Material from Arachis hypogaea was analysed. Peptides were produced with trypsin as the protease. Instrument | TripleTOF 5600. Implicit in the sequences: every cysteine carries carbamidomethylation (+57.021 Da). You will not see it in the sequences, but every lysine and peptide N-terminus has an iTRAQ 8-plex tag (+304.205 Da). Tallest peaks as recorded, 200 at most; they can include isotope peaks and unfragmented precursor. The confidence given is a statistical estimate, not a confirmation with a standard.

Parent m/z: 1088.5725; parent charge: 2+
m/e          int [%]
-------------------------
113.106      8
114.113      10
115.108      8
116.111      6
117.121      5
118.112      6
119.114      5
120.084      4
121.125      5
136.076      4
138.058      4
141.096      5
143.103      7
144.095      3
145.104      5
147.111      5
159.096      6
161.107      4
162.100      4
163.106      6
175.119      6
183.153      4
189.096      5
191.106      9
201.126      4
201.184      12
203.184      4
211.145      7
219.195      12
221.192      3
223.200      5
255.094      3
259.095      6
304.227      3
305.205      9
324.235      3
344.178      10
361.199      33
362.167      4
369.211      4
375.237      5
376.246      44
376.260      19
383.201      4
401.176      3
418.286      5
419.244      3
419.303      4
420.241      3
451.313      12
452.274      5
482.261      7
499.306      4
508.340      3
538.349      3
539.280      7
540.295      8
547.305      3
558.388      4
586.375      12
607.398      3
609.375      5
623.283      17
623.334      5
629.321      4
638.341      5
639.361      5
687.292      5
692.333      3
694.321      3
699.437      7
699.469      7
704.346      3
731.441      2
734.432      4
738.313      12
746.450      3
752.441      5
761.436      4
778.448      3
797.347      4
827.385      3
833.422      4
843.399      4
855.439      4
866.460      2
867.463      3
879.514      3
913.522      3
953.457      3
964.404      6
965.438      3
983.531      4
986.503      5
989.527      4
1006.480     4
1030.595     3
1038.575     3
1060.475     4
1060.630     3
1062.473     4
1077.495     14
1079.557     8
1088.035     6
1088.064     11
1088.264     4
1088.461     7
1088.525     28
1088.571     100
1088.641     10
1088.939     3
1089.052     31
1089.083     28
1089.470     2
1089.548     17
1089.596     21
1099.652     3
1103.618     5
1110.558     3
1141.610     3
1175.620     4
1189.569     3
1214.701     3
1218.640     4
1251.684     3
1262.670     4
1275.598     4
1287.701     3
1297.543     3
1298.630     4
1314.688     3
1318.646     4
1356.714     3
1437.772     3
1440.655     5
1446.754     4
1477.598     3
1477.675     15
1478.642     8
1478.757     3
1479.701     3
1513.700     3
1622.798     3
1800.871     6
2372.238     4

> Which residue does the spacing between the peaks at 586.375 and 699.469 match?
They sit 113.094 apart, and that matches leucine or isoleucine (L/I) (residue mass 113.084).

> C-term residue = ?
Arginine, i.e. R.

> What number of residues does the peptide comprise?
Residues: 16.

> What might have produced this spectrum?
  APILPTSDLPEN(deam)FDWR, probability 0.99

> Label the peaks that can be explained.
376.246 [b1] | 361.199 [y2] | 623.283 [y4] | 1477.675 [y12] | 1077.495 [y8] | 586.375 [b3] | 738.313 [y5] | 344.178 [y2-17] | 114.113 [reporter] | 1079.557 [p-18^2] | 115.108 [reporter] | 113.106 [reporter] | 699.469 [b4] | 964.404 [y7] | 116.111 [reporter] | 118.112 [reporter] | 175.119 [y1] | 1800.871 [y15] | 117.121 [reporter] | 119.114 [reporter] | 558.388 [a3] | 843.399 [y14-18^2] | 1060.475 [y8-17] | 1099.652 [b8]

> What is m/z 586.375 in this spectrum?
Ion: b3. m/z: 586.375. Corresponds to the first 3 residues (API), charge 1+.

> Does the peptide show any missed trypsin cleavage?
Missed sites: 0.

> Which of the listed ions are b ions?
b1, b3, b4 and b8.

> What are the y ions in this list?
y1, y2, y4, y5, y7, y8, y12 and y15.